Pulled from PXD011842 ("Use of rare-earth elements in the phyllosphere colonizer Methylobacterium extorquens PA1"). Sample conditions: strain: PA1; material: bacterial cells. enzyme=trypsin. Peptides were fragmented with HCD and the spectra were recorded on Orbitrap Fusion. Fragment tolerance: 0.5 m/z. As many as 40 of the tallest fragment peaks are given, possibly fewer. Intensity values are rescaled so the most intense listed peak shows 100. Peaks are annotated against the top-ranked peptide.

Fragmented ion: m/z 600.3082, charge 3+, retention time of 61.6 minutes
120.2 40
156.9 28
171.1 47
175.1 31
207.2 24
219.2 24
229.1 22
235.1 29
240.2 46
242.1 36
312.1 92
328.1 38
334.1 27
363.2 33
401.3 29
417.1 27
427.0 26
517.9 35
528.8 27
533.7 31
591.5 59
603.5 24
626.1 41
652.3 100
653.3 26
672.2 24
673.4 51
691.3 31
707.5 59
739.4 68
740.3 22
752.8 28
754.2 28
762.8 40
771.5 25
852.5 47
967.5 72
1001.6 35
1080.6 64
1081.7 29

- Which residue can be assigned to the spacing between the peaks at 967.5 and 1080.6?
  The gap equals 113.1 and corresponds to leucine or isoleucine (L/I), which has a residue mass of 113.1.

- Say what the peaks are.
  175.1,y1 +R
312.1,y2 +H
652.3,y5 +PQD
739.4,y6 +S
852.5,y7 +L
967.5,y8 +D
1080.6,y9 +L
626.1,y11++ +AV
707.5,y12++ +Y
771.5,y13++ +Q
417.1,b8++
240.2,b3-H2O
427.0,y7++ or y3
653.3,y5 M+1
740.3,y6 M+1
1081.7,y9 M+1

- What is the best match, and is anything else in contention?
  GSIQYAVLDLSPQDHR
How sure: near certain, 99%

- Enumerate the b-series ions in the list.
  b8.

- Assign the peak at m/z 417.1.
  Assignment for m/z 417.1: b8++, i.e. the first 8 residues (GSIQYAVL), charge 2+.